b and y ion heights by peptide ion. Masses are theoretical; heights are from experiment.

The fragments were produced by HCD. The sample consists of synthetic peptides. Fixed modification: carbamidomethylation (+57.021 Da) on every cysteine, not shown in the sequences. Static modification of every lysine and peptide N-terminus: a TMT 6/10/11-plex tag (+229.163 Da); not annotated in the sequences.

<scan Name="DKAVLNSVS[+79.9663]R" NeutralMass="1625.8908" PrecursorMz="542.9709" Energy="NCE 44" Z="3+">
<mz_values>175.119 221.096 345.197 351.731 378.176 387.250 436.784 493.326 550.347 593.863 643.398 773.492 872.561</mz_values>
<intensity_values>57 2 47 28 6 65 100 50 63 29 7 4 4</intensity_values>
<ann>"y(1)+" "y(3)++" "b(1)+" "b(2)++" "y(6)++" "b(3)++" "b(4)++" "b(5)++" "b(6)++" "b(7)++" "b(8)++" "b(3)+" "b(4)+"</ann>
</scan>

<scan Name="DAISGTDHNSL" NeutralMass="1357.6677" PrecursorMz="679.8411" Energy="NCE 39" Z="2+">
<mz_values>110.071 219.134 345.197 416.234 470.236 513.756 529.318 570.778 614.294 616.350 673.372 774.419 889.446 1026.505</mz_values>
<intensity_values>100 3 25 23 2 20 22 13 2 11 9 8 65 2</intensity_values>
<ann>"H immonium" "y(2)+" "b(1)+" "b(2)+" "y(4)+" "b(8)++" "b(3)+" "b(9)++" "b(10)++" "b(4)+" "b(5)+" "b(6)+" "b(7)+" "b(8)+"</ann>
</scan>

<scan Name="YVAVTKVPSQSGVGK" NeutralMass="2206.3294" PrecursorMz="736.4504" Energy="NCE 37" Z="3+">
<mz_values>376.276 393.234 433.297 492.302 494.785 532.366 560.860 563.339 589.387 610.394 662.407 676.419 702.437 722.948 763.455 766.466 773.472 804.478 823.006 838.493 858.525 888.027 891.510 908.059 916.538 988.562 1087.631 1120.713 1219.781</mz_values>
<intensity_values>20 31 30 26 5 6 58 24 15 65 20 29 10 7 8 12 15 9 8 6 20 6 13 22 4 100 14 7 8</intensity_values>
<ann>"y(1)+" "b(1)+" "y(2)+" "b(2)+" "y(8)++" "y(3)+" "b(6)++" "b(3)+" "y(4)+" "b(7)++" "b(4)+" "y(5)+" "b(9)++" "y(10)++" "b(5)+" "b(10)++" "y(11)++" "y(6)+" "y(12)++" "b(12)++" "y(13)++" "b(13)++" "y(7)+" "y(14)++" "b(14)++" "y(8)+" "y(9)+" "b(6)+" "b(7)+"</ann>
</scan>

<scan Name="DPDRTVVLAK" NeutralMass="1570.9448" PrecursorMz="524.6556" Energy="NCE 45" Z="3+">
<mz_values>345.197 357.193 376.276 407.716 442.250 447.313 457.251 506.785 508.345 557.277 560.397 563.327 598.845 614.385 659.465 758.534 859.581 1012.562 1125.646</mz_values>
<intensity_values>100 12 38 4 10 51 7 8 16 32 44 6 3 40 23 8 11 2 2</intensity_values>
<ann>"b(1)+" "b(4)++" "y(1)+" "b(5)++" "b(2)+" "y(2)+" "b(6)++" "b(7)++" "y(7)++" "b(3)+" "y(3)+" "b(8)++" "b(9)++" "y(9)++" "y(4)+" "y(5)+" "y(6)+" "b(7)+" "b(8)+"</ann>
</scan>

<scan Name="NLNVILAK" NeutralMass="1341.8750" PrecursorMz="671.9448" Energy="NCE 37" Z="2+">
<mz_values>344.213 376.276 447.313 457.297 500.342 560.397 571.340 670.409 673.481 772.549 783.493 886.592 896.577 967.614 999.676</mz_values>
<intensity_values>86 56 70 45 2 77 100 93 69 24 74 35 49 22 18</intensity_values>
<ann>"b(1)+" "y(1)+" "y(2)+" "b(2)+" "y(7)++" "y(3)+" "b(3)+" "b(4)+" "y(4)+" "y(5)+" "b(5)+" "y(6)+" "b(6)+" "b(7)+" "y(7)+"</ann>
</scan>

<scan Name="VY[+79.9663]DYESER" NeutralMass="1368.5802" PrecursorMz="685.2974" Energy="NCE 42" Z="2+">
<mz_values>175.119 304.162 329.239 391.194 520.236 572.268 683.299 687.295 798.326 850.359 979.401 1041.356 1066.433</mz_values>
<intensity_values>100 13 31 51 10 14 73 89 6 24 17 8 3</intensity_values>
<ann>"y(1)+" "y(2)+" "b(1)+" "y(3)+" "y(4)+" "b(2)+" "y(5)+" "b(3)+" "y(6)+" "b(4)+" "b(5)+" "y(7)+" "b(6)+"</ann>
</scan>

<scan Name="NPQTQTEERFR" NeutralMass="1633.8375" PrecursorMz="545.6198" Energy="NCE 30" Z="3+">
<mz_values>175.119 239.648 304.169 322.187 344.213 368.690 419.214 478.288 483.244 533.767 569.324 607.331 646.323 657.336 670.372 730.870 736.374 798.431 837.421 1028.521</mz_values>
<intensity_values>35 73 100 15 70 5 13 4 7 11 44 4 88 30 22 33 5 10 11 17</intensity_values>
<ann>"y(1)+" "y(3)++" "y(4)++" "y(2)+" "b(1)+" "y(5)++" "y(6)++" "y(3)+" "y(7)++" "y(8)++" "b(3)+" "y(4)+" "y(10)++" "b(9)++" "b(4)+" "b(10)++" "y(5)+" "b(5)+" "y(6)+" "b(7)+"</ann>
</scan>

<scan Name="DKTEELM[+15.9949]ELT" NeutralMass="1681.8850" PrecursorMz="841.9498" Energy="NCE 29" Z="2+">
<mz_values>120.066 233.150 345.197 509.228 531.298 587.840 661.357 702.455 725.879 782.421 932.545 1061.588 1174.672 1321.707 1338.702 1450.750</mz_values>
<intensity_values>3 5 13 1 39 47 43 1 100 47 3 6 5 2 1 1</intensity_values>
<ann>"y(1)+" "y(2)+" "b(1)+" "y(4)+" "b(5)++" "b(6)++" "b(7)++" "b(2)+" "b(8)++" "b(9)++" "b(4)+" "b(5)+" "b(6)+" "b(7)+" "y(9)+" "b(8)+"</ann>
</scan>

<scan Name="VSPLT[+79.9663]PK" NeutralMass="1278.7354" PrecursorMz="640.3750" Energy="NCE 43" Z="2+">
<mz_values>329.239 376.276 416.271 473.328 513.323 626.407</mz_values>
<intensity_values>43 29 40 100 3 9</intensity_values>
<ann>"b(1)+" "y(1)+" "b(2)+" "y(2)+" "b(3)+" "b(4)+"</ann>
</scan>

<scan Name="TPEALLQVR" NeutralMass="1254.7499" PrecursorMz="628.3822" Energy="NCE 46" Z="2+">
<mz_values>175.119 274.187 331.218 402.246 515.330 557.313 628.350 699.451 741.434 828.494 854.518 925.547 982.577</mz_values>
<intensity_values>81 16 67 10 13 59 100 36 54 13 11 43 8</intensity_values>
<ann>"y(1)+" "y(2)+" "b(1)+" "y(3)+" "y(4)+" "b(3)+" "b(4)+" "y(6)+" "b(5)+" "y(7)+" "b(6)+" "y(8)+" "b(7)+"</ann>
</scan>

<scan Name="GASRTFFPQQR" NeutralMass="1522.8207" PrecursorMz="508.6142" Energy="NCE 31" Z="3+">
<mz_values>120.081 175.119 264.648 287.192 301.185 338.182 351.708 358.229 425.243 431.236 445.261 498.777 528.289 547.303 611.333 675.357 822.426 923.473</mz_values>
<intensity_values>55 45 20 5 40 5 10 5 15 5 5 95 100 10 65 80 20 25</intensity_values>
<ann>"F immonium" "y(1)+" "y(4)++" "b(1)+" "b(4)++" "y(5)++" "b(5)++" "b(2)+" "b(6)++" "y(3)+" "b(3)+" "b(7)++" "y(4)+" "b(8)++" "b(9)++" "y(5)+" "y(6)+" "y(7)+"</ann>
</scan>